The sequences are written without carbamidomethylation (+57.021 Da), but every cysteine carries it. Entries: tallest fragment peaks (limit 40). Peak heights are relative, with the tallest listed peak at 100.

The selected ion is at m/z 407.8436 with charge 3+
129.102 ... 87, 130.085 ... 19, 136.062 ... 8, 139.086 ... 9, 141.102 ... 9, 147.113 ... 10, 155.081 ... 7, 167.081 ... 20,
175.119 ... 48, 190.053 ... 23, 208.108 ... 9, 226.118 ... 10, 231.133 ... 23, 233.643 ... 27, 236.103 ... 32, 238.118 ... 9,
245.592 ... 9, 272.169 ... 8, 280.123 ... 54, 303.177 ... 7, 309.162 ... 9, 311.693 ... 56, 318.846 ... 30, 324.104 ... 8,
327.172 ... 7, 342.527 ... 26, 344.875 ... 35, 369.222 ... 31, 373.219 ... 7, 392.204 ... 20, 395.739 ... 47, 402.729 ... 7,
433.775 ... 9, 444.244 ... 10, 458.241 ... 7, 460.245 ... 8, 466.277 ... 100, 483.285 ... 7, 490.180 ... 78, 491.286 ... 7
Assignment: RS(ph)PS(ph)PAPPPR
Estimated probability: 0.99
Molecular formula: C46H78N16O19P2
Calculated monoisotopic mass: 1220.5104 Da
Error: -1.2 ppm
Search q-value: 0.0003
From protein: Serine/arginine repetitive matrix protein 1 (SRRM1, Q8IYB3)
Protein positions: 559-568
Order not fixed by the main ion series: R1-S2, P3-A6
Peak labels: 175.119 y1, 233.643 y4(2+), 245.592 b4-H3PO4(2+), 272.169 y2, 324.104 b2, 369.222 y3, 466.277 y4, 490.180 b4-H3PO4

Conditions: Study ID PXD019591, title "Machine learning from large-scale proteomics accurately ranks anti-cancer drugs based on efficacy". The sample material stems from Homo sapiens. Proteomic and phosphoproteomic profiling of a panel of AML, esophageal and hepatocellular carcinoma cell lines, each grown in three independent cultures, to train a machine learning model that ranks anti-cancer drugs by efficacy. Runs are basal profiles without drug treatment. The protease used was trypsin. Instrument | Q Exactive Plus.